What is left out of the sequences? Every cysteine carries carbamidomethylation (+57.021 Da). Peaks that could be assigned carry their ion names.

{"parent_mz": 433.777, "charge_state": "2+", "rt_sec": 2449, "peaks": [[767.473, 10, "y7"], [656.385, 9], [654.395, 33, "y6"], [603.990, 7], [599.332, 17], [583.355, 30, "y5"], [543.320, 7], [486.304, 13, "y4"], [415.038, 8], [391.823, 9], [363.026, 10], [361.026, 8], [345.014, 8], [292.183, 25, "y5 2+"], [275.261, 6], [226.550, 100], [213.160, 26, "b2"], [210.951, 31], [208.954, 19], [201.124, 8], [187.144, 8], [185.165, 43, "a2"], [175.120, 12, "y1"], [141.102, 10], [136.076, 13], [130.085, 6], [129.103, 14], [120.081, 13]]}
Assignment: VLAPPTLR - 0.99
PTMs: none; Formula: C40H71N11O10; Share of listed intensity explained: 38%; Cleavages seen: 5 of 7; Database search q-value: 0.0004

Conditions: Species sampled: Fomitopsis pinicola. Proteins were subjected to digestion with trypsin. Acquired on Orbitrap Exploris 480.